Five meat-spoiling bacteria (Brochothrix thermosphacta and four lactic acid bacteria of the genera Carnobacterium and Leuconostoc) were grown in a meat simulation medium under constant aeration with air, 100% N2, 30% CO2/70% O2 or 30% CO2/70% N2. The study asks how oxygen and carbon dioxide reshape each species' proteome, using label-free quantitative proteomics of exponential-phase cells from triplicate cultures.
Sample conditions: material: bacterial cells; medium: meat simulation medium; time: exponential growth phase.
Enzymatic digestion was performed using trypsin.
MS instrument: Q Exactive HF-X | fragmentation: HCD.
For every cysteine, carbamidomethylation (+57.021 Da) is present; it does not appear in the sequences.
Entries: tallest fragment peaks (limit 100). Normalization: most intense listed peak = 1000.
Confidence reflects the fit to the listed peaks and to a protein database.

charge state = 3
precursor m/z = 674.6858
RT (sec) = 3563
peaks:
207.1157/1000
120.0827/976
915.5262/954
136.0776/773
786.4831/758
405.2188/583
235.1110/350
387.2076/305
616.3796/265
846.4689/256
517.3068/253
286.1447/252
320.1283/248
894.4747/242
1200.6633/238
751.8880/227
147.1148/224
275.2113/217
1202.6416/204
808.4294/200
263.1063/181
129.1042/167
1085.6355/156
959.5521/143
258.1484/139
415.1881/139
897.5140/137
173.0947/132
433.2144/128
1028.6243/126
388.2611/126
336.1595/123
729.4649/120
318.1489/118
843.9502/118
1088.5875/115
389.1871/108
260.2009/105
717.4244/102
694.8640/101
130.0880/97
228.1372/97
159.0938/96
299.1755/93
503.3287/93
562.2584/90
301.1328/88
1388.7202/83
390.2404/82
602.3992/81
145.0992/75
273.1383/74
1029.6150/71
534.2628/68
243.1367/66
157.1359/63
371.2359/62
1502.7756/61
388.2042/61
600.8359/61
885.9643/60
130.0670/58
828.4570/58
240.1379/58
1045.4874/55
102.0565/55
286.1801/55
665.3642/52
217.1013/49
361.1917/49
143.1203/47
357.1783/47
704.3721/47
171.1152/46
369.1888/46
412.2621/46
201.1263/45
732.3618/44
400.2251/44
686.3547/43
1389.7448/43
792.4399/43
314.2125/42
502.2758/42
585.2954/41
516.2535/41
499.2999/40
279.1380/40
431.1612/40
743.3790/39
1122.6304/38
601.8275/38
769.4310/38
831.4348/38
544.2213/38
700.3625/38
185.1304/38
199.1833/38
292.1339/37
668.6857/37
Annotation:
147.1148,y1
275.2113,y2
390.2404,y3
503.3287,y4
602.3992,y5
717.4244,y6
846.4689,y7
959.5521,y8
1202.6416,y10
601.8275,y10²⁺
1388.7202,y11
694.8640,y11²⁺
1502.7756,y12
751.8880,y12²⁺
808.4294,y13²⁺
843.9502,y14²⁺
894.4747,y15²⁺
235.1110,b2
336.1595,b3
129.1042,y1-H2O
130.0880,y1-NH3
828.4570,y7-H2O
686.3547,y11-NH3²⁺
743.3790,y12-NH3²⁺
885.9643,y15-NH3²⁺
217.1013,b2-H2O
318.1489,b3-H2O
389.1871,b4-H2O
502.2758,b5-H2O
1045.4874,b9-H2O
207.1157,a2
668.6857,precursor-H2O³⁺
286.1801,int(TAI)
299.1755,int(AIN)
400.2251,int(TAIN)
544.2213,int(NWNE)
102.0565,E immonium
136.0776,Y immonium
159.0938,W immonium
Rank 1: AYTAINWNEIEDVLDKK
Reliability: almost certain, 99%
Mods: none
Precursor error: +12.4 ppm
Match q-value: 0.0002
Observed mass: 2021.036 Da
Order taken from the database: A1-Y2, N8-E9
Probably mixed in: FNGIEGLVEQLK [z=2] - y2 260.2009, y3 388.2611, y4 517.3068, y5 616.3796, y6 729.4649, y7 786.4831, y8 915.5262, y10 1085.6355